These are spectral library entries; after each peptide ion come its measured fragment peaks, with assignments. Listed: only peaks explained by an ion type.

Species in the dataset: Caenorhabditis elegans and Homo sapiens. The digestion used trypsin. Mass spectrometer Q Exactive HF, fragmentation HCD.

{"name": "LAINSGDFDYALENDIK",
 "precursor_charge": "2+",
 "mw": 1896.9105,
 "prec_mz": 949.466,
 "mz": [136.08, 147.11, 157.13, 174.09, 184.07, 185.13, 200.14, 202.08, 215.14, 228.13, 230.08, 235.11, 243.13, 244.09, 259.10, 260.09, 260.20, 263.10, 297.16, 298.21, 299.17, 315.17, 341.11, 343.16, 350.14, 359.12, 374.13, 375.22, 378.13, 386.20, 412.26, 463.22, 489.27, 497.20, 600.30, 601.29, 618.31, 731.40, 785.41, 802.43, 965.50, 1063.49, 1080.52, 1227.59, 1342.61, 1399.64, 1469.66, 1486.67, 1583.69, 1600.71],
 "intensity": [0.181, 0.261, 0.536, 0.090, 0.065, 1.000, 0.114, 0.260, 0.042, 0.392, 0.073, 0.068, 0.069, 0.038, 0.038, 0.092, 0.345, 0.058, 0.078, 0.147, 0.145, 0.172, 0.062, 0.082, 0.088, 0.107, 0.142, 0.119, 0.044, 0.122, 0.065, 0.044, 0.398, 0.048, 0.088, 0.052, 0.396, 0.392, 0.039, 0.374, 0.347, 0.036, 0.271, 0.254, 0.120, 0.269, 0.042, 0.260, 0.104, 0.238],
 "ion": ["immonium Y", "y1", "a2", "internal-NS-CO", "internal-NS-H2O", "b2", "internal-IN-CO", "internal-NS", "internal-LE-CO", "internal-IN", "internal-ND", "internal-YA", "internal-LE", "internal-EN", "internal-NSG", "internal-SGD", "y2", "internal-DF", "internal-INS-H2O", "b3", "internal-AIN", "internal-INS", "internal-END-H2O", "internal-NDI", "internal-DYA", "internal-END", "internal-NSGD", "y3", "internal-DFD", "internal-AINS", "b4", "internal-DYAL", "y4", "internal-FDYA", "y5-H2O", "y5-NH3", "y5", "y6", "y7-NH3", "y7", "y8", "y9-NH3", "y9", "y10", "y11", "y12", "y13-NH3", "y13", "y14-NH3", "y14"]}
Confidence: confident, 99%